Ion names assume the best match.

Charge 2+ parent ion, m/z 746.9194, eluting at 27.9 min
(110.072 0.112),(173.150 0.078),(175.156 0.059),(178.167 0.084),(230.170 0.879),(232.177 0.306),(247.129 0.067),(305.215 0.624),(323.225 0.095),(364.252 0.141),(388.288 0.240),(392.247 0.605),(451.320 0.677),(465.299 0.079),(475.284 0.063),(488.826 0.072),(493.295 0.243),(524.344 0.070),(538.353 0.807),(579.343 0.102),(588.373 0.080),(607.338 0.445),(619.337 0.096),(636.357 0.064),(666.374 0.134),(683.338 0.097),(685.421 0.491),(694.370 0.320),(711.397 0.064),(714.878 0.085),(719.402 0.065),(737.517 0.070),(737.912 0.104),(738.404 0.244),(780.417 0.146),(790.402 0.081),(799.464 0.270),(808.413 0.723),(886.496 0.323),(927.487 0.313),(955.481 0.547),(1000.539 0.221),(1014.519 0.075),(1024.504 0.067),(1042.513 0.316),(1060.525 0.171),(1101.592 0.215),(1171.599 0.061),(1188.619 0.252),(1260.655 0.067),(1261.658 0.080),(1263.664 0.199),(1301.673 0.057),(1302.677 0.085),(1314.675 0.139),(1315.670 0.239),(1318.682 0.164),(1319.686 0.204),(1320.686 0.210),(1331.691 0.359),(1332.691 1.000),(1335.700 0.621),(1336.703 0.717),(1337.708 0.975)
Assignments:
- 451.320: y1 +K[TMTpro]
- 538.353: y2 +S
- 685.421: y3 +F
- 799.464: y4 +N
- 886.496: y5 +S
- 1000.539: y6 +N
- 1101.592: y7 +T
- 392.247: b1 +[TMTpro]-S
- 493.295: b2 +T
- 607.338: b3 +N
- 694.370: b4 +S
- 808.413: b5 +N
- 955.481: b6 +F
- 1042.513: b7 +S
- 475.284: b2-H2O
- 790.402: b5-H2O
- 1024.504: b7-H2O
- 364.252: a1
- 465.299: a2
- 579.343: a3
- 666.374: a4
- 780.417: a5
- 927.487: a6
- 1014.519: a7
- 737.912: p-H2O 2+
- 738.404: p-NH3 2+
- 305.215: whole tag
Sequences that fit: {"[TMTpro]-STNSNFSK[TMTpro]": "99%"}
Modifications: a TMTpro tag on the N-terminus and a TMTpro tag on K8; Elemental formula: C52[13C]14H107N13[15N]4O21; Cleavages seen: 7 of 7; From protein: Chromodomain Y-like protein (CDYL, Q9Y232); Protein positions: 140-147; Organism: Homo sapiens; Precursor neutral mass: 1491.824 Da

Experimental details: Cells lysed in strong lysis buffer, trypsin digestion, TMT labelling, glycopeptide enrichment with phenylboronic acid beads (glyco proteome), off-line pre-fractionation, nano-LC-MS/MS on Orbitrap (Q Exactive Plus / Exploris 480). Digestion of the proteins employed trypsin. The method of fragmentation was HCD.